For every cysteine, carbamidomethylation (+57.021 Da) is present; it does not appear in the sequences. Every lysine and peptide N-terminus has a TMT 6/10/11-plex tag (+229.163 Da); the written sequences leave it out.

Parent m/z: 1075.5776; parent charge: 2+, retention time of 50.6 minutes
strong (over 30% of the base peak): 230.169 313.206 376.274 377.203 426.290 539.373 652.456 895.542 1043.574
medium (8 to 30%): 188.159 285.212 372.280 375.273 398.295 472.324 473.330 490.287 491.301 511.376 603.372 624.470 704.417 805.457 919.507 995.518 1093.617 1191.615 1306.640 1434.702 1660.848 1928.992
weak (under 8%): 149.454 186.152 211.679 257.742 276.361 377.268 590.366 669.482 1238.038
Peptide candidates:
* M(ox)ILIQDGSQNTNVDK, 0.99
Modified residues: oxidation on M1
Elemental formula: C85[13C]8H158N22[15N]2O31S
Calculated monoisotopic mass: 2149.1455 Da
Error: -2.2 ppm
Matched intensity: 73%
Backbone bonds with an ion: 12 of 14
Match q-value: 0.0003
Stretches of unproven order: G7-Q9
Explained peaks:
* 230.169 = tag ion
* 376.274 = y1
* 539.373 = b3-CH4SO
* 1043.574 = p-CH4SO++
* 426.290 = b2-CH4SO
* 377.203 = b1
* 652.456 = b4-CH4SO
* 895.542 = b6-CH4SO
* 1191.615 = y9
* 491.301 = y2
* 603.372 = b3
* 805.457 = y5
* 1434.702 = y11
* 704.417 = y4
* 1306.640 = y10
* 919.507 = y6
* 1660.848 = y13
* 490.287 = b2
* 590.366 = y3

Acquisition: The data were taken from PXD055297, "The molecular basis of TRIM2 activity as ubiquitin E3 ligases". Species in the dataset: Homo sapiens and Mus musculus. Sample conditions: method: TMT isobaric labelling, high pH reversed-phase fractionation, nanoLC-MS/MS DDA; fraction: fraction 3. Proteins were digested with trypsin. Fragmentation technique: HCD.